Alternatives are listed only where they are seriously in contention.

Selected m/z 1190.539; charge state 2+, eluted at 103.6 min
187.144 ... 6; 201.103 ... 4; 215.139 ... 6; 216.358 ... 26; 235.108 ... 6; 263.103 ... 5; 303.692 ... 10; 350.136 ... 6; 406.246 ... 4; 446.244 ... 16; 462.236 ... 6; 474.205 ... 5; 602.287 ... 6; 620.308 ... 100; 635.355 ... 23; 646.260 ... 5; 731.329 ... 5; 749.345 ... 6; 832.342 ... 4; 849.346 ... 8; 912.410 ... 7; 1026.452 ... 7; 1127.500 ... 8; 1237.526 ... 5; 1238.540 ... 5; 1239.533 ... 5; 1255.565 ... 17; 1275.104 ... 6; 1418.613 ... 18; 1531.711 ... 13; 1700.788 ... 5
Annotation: y6 (620.308); y7 (749.345); y8 (912.410); y9 (1026.452); y10 (1127.500); y11 (1255.565); y12 (1418.613); y13 (1531.711); b2 (263.103); b3 (350.136); b7 (849.346); y6-H2O (602.287); y7-H2O (731.329); y11-NH3 (1238.540); b5-H2O (646.260); b7-NH3 (832.342); a2 (235.108); int(NALY) (462.236); y11-NH3 M+1 (1239.533)
First choice: DFSWQNALYQTNYEPGSTMK - strong
Bonds covered: 10 of 19
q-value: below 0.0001
Source protein: Penicillin-binding protein PBP2X (pbp2x, A0AAX1K0V7)
Location: 323-342
Species: Streptococcus mutans
Observed mass: 2379.063 Da
Stretches of unproven order: D1-F2, W4-A7, P15-K20

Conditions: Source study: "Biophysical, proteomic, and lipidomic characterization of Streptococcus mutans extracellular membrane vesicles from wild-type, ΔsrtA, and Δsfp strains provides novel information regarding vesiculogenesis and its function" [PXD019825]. Biological source: Streptococcus mutans serotype C. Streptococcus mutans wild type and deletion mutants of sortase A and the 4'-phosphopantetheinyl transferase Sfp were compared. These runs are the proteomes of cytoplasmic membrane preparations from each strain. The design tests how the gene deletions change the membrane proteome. Conditions of this sample: material: cytoplasmic membrane; medium: Terleckyj defined medium; genotype: srtA deletion. Digestion protease: trypsin. The instrument used was Q Exactive HF.